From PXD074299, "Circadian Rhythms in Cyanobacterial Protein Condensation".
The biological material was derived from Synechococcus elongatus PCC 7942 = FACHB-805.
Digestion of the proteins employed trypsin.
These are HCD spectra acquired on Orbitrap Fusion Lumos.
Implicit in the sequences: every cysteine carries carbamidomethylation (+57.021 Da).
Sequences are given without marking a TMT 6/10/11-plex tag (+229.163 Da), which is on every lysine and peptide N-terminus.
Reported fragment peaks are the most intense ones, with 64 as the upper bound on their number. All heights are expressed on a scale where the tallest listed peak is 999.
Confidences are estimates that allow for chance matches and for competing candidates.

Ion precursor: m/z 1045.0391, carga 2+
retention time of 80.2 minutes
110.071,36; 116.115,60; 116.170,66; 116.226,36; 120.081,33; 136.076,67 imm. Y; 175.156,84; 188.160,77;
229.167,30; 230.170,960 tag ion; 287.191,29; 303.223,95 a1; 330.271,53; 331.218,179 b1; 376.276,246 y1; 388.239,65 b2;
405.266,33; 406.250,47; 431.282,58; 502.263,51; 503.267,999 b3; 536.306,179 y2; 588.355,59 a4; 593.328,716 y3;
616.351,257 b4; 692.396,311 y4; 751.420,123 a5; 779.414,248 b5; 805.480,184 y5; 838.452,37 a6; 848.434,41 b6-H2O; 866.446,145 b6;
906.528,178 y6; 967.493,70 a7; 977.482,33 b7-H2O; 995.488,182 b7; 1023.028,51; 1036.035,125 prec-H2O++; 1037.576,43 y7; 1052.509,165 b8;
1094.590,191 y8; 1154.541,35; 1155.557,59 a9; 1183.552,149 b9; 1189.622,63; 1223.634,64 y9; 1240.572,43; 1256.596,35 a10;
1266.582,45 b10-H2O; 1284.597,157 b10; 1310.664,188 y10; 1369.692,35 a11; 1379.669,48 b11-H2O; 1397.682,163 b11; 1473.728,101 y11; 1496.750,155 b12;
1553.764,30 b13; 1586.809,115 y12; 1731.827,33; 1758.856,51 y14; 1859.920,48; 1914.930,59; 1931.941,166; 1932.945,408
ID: TGDLYSEGMTLVGCK 0.99
Modifications: only the fixed ones | Chemical formula: C84[13C]8H151N19[15N]2O29S2 | Bonds covered: 14 of 14 | Species: Synechococcus elongatus | Residues the ladder does not order: none